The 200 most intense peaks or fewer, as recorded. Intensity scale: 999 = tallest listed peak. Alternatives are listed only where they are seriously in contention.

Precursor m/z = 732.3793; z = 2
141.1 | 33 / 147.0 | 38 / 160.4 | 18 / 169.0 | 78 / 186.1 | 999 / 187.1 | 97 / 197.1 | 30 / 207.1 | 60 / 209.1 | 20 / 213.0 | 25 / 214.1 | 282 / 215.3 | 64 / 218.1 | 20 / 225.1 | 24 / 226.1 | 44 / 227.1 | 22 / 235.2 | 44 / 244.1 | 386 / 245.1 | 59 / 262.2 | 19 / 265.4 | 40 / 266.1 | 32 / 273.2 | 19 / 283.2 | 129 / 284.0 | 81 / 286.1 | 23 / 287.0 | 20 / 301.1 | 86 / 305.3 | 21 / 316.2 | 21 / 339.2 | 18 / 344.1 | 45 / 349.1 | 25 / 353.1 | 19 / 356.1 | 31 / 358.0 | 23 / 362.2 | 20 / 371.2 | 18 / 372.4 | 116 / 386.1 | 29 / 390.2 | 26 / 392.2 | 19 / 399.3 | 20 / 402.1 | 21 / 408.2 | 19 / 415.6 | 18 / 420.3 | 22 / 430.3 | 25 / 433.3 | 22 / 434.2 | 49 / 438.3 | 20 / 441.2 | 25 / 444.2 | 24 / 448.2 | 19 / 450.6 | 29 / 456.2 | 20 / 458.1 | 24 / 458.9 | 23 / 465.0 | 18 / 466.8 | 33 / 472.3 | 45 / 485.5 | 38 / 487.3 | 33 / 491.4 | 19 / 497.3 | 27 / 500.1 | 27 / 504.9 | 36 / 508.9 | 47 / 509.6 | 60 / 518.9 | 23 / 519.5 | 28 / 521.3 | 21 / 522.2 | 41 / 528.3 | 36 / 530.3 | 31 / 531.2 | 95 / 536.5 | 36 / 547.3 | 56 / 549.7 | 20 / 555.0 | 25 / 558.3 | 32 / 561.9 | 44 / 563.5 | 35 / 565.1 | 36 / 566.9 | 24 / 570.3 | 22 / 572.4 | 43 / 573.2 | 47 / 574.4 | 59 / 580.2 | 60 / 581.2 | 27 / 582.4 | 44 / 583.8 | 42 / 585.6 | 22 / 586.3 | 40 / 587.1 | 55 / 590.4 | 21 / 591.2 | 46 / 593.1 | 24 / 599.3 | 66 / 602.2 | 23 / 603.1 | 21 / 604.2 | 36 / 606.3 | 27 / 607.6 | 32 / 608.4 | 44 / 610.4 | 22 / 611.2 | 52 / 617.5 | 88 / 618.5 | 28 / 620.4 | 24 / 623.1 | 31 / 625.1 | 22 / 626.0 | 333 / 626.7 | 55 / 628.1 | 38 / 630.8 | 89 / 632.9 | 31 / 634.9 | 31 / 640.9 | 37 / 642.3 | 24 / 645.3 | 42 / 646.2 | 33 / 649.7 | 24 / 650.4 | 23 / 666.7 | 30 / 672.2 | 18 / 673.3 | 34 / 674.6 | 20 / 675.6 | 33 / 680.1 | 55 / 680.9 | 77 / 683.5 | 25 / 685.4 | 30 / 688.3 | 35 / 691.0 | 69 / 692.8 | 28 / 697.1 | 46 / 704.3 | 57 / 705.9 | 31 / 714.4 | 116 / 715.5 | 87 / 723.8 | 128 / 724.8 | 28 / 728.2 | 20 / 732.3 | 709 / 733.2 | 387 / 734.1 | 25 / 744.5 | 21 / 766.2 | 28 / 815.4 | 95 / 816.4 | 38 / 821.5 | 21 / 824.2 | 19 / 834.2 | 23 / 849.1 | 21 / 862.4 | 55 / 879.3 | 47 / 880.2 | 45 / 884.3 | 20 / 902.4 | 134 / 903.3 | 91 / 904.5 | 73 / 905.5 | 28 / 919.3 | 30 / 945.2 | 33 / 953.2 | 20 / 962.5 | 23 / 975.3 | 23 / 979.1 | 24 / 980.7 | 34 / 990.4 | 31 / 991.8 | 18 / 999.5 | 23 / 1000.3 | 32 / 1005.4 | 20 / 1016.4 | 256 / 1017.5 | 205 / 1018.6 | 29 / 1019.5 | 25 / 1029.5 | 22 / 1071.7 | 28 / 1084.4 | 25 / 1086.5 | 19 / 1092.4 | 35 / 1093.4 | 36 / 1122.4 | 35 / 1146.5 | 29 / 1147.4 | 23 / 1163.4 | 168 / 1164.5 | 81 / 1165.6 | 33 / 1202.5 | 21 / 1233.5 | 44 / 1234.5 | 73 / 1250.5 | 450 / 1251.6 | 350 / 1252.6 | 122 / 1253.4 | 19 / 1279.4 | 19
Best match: NVSFNSTDNLKPK
Posterior probability: 0.99
Modifications: none | Explained intensity: 39% | Organism: Filifactor alocis | Neutral mass: 1462.744 Da
Assigned peaks: y1 (147.0), a2 (186.1), b2-NH3 (197.1), b2 (214.1), y2-H2O (226.1), y2 (244.1), b3-H2O (283.2), b3 (301.1), y3 (372.4), y5 (599.3), y11++ (626.0), y6 (714.4), y7 (815.4), y7 iso1 (816.4), y8 (902.4), y8 iso1 (903.3), y9-NH3 (999.5), y9 (1016.4), y9 iso1 (1017.5), b10 (1092.4), y10 (1163.4), y10 iso1 (1164.5), b11-H2O (1202.5), y11 (1250.5), y11 iso1 (1251.6)

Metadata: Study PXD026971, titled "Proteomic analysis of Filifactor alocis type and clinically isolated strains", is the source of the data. This sample is of Filifactor alocis origin. Sample conditions: material: cells; medium: fastidious anaerobe agar; time: 3 days; extract: tryptic digest (PreOmics iST). Cleavage enzyme: trypsin. Instrument: Orbitrap Fusion, HCD. The fragment scans are low resolution (about ±0.5 m/z).